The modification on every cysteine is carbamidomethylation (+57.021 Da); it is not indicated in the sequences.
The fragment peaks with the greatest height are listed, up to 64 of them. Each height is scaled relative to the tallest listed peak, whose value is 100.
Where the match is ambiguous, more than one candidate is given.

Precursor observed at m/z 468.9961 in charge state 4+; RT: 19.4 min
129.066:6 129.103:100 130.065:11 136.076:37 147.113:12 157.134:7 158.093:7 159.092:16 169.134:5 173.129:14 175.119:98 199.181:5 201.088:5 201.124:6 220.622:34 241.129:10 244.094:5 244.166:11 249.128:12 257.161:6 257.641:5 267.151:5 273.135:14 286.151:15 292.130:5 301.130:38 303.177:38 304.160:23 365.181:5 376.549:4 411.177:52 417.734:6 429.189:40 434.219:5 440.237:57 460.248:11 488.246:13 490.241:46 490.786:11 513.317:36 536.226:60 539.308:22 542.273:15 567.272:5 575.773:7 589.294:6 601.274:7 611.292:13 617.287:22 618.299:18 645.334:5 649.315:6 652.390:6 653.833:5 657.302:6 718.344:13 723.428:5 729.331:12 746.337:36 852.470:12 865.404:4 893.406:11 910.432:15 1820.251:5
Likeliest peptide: TRTEEEFKEALVHQR
Reliability: secure, 99%
Could also be: none close
PTMs: none
Mass error: +3.4 ppm
Share of listed intensity explained: 38%
Bond coverage: 11 of 14
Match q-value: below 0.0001
From protein: Solute carrier family 4 member 11 (Slc4a11, A2AJN7)
Taxon: Mus musculus
Precursor neutral mass: 1871.955 Da
Residues the ladder does not order: T1-E4
Peaks accounted for:
129.066 6 ?
129.103 100 ?
130.065 11 ?
136.076 37 ?
147.113 12 ?
157.134 7 ?
158.093 7 y1-17
159.092 16 ?
169.134 5 ?
173.129 14 ?
175.119 98 y1
199.181 5 ?
201.088 5 ?
201.124 6 ?
220.622 34 y3^2+
241.129 10 b2-17
244.094 5 ?
244.166 11 ?
249.128 12 ?
257.161 6 ?
257.641 5 ?
267.151 5 ?
273.135 14 ?
286.151 15 y2-17
292.130 5 ?
301.130 38 ?
303.177 38 y2
304.160 23 ?
365.181 5 ?
376.549 4 y9^3+
411.177 52 ?
417.734 6 y7-18^2+
429.189 40 ?
434.219 5 ?
440.237 57 y3
460.248 11 ?
488.246 13 b4
490.241 46 ?
490.786 11 y8^2+
513.317 36 ?
536.226 60 ?
539.308 22 y4
542.273 15 ?
567.272 5 ?
575.773 7 b9^2+
589.294 6 a5
601.274 7 ?
611.292 13 b10^2+
617.287 22 b5
618.299 18 ?
645.334 5 ?
649.315 6 ?
652.390 6 y5
653.833 5 ?
657.302 6 ?
718.344 13 ?
723.428 5 y6
729.331 12 ?
746.337 36 b6
852.470 12 y7
865.404 4 a7
893.406 11 b7
910.432 15 ?
1820.251 5 ?

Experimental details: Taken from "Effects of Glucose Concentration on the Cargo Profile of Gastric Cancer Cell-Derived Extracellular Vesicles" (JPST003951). Sample origin: Mus musculus. The peptides result from digestion with trypsin. For these measurements the instrument was Q Exactive.